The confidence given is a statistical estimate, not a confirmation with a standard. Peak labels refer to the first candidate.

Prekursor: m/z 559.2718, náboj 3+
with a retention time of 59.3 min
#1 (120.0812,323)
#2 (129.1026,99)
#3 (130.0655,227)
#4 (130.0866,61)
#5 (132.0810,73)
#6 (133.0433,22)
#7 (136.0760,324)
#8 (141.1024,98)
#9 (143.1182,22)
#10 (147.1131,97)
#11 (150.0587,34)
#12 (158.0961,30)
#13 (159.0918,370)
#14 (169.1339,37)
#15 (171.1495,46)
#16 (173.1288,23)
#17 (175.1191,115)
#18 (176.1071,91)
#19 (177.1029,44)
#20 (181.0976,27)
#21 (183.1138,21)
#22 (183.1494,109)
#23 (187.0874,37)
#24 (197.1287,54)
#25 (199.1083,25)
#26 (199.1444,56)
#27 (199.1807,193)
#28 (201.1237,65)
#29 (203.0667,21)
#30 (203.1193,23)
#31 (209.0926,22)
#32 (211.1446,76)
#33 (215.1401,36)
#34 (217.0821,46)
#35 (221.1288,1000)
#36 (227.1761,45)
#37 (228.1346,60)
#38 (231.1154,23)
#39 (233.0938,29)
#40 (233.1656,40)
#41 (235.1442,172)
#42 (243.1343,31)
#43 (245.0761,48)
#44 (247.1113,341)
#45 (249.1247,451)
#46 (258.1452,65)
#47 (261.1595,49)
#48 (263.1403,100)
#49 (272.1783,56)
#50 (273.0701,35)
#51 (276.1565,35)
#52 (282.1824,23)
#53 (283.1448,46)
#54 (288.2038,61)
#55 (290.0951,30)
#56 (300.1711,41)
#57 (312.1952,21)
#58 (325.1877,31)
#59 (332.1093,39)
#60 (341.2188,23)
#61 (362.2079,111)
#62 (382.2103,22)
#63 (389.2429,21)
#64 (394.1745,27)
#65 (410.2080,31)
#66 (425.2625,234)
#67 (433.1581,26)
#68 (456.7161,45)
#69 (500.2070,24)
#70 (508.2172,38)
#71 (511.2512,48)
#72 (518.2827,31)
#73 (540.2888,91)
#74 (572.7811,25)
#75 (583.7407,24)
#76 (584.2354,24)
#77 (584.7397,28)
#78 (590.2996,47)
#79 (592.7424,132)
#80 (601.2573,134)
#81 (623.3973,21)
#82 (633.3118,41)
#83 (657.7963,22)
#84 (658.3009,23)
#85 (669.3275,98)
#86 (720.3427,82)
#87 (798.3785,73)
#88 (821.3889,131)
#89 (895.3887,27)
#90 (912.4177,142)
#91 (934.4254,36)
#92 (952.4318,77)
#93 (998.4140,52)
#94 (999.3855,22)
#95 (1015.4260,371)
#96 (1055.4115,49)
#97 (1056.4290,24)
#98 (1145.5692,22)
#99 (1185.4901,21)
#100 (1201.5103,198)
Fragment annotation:
| m/z | ion |
|---|---|
| 175.1191 | y1 +R |
| 288.2038 | y2 +L |
| 425.2625 | y3 +H |
| 540.2888 | y4 +D |
| 669.3275 | y5 +E |
| 798.3785 | y6 +E |
| 912.4177 | y7 +N |
| 456.7161 | y7++ |
| 1015.4260 | y8 +C |
| 508.2172 | y8++ |
| 1201.5103 | y9 +W |
| 601.2573 | y9++ |
| 657.7963 | y10++ +I |
| 249.1247 | b2 +TF |
| 362.2079 | b3 +L |
| 895.3887 | y7-NH3 |
| 592.7424 | y9-NH3++ |
| 231.1154 | b2-H2O |
| 221.1288 | a2 |
| 199.1807 | internal LI-CO |
| 217.0821 | internal ED-CO |
| 227.1761 | internal LI |
| 233.1656 | internal FL-CO |
| 245.0761 | internal ED |
| 261.1595 | internal FL |
| 272.1783 | internal IW-CO |
| 290.0951 | internal WC |
| 300.1711 | internal IW |
| 120.0812 | imm F |
| 159.0918 | imm W |
| 658.3009 | y10++ isotope |
Match: TFLIWCNEEDHLR
Match confidence: 0.99
Formula: C75H110N20O22S
Matched intensity: 54%
Backbone bonds with an ion: 11 of 12
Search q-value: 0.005
Precursor neutral mass: 1674.794 Da

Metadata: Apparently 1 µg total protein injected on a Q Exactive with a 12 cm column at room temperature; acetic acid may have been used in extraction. Protease for the digest: trypsin. MS/MS fragmentation: HCD.